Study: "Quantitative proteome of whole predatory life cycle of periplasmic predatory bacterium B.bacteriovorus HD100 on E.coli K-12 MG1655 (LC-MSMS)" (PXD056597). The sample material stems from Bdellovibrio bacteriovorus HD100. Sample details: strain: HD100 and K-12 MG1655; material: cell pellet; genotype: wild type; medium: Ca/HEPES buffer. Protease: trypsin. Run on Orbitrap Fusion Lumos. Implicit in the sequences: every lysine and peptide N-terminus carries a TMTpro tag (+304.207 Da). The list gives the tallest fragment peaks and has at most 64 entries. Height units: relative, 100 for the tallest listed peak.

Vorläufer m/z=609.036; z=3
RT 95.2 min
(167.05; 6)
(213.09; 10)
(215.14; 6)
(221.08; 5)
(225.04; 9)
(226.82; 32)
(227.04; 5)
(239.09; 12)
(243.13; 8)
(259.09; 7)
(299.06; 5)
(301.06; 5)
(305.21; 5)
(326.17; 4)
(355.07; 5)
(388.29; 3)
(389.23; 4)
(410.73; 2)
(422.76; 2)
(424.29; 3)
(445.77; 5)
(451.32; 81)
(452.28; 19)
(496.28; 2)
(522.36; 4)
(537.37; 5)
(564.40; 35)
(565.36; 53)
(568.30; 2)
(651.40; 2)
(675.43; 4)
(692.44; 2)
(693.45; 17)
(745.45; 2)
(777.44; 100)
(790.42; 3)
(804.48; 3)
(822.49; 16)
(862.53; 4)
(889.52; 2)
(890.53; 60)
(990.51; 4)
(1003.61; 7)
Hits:
1. FLPDLLEELK (prob. 99%)
Theoretical neutral mass: 1824.0894 Da
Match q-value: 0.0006
Species: Bdellovibrio bacteriovorus
Residues the ladder does not order: P3-D4
Fragment assignments:
  451.32 y1 +K
  564.40 y2 +L
  693.45 y3 +E
  822.49 y4 +E
  452.28 b1 +F
  565.36 b2 +L
  777.44 b4 +PD
  890.53 b5 +L
  1003.61 b6 +L
  675.43 y3-H2O
  804.48 y4-H2O
  424.29 a1
  537.37 a2
  862.53 a5
  213.09 internal PD
  215.14 internal LE-CO
  243.13 internal LE
  259.09 internal EE
  326.17 internal LPD
  568.30 internal PDLLE
  305.21 whole tag